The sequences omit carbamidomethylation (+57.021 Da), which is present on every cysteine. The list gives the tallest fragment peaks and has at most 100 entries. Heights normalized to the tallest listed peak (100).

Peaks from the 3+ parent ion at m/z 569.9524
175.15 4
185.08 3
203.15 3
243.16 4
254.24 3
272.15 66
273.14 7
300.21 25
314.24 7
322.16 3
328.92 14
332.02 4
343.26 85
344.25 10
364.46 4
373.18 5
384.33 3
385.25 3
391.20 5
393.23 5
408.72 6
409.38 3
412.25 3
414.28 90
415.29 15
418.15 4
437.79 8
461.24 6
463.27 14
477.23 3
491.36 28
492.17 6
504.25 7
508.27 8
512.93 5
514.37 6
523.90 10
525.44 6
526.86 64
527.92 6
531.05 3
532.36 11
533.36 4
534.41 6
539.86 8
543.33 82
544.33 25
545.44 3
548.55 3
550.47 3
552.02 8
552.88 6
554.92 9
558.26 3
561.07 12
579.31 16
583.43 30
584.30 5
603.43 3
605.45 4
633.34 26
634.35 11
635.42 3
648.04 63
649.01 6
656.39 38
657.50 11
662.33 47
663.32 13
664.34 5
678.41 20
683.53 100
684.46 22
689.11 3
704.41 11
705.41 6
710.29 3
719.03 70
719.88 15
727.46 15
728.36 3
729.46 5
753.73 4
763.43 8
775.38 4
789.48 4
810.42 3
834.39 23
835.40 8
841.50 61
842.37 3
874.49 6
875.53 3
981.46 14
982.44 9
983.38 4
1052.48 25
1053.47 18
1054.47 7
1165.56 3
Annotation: 185.08 is b2-H2O; 203.15 is b2; 254.24 is y2-H2O; 272.15 is y2; 328.92 is y6++; 343.26 is y3; 414.28 is y4; 415.29 is y4 isotope; 437.79 is y8++; 491.36 is b9++; 523.90 is y10++; 526.86 is b10++; 543.33 is y5; 544.33 is y5 isotope; 583.43 is b11++; 648.04 is b12++; 656.39 is y6; 657.50 is y6 isotope; 662.33 is b6; 663.32 is b6 isotope; 683.53 is b13++; 719.03 is b14++; 727.46 is y7; 728.36 is y7 isotope; 763.43 is b7; 834.39 is b8; 835.40 is b8 isotope; 874.49 is y8; 875.53 is y8 isotope; 981.46 is b9; 982.44 is b9 isotope; 1052.48 is b10; 1053.47 is b10 isotope; 1165.56 is b11
Best candidate: MAECGITAFALEAAPR
Conf.: 0.99
Modifications: only the fixed ones | Calculated mass: 1706.8120 Da | Explained intensity: 66% | Cleavages seen: 10 of 15 | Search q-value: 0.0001 | Precursor neutral mass: 1706.835 Da

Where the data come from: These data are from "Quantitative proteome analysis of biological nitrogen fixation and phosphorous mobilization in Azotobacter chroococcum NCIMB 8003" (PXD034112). enzyme=trypsin. MS instrument: Orbitrap Fusion | fragmentation: CID. Fragment m/z values are accurate only to about 0.5.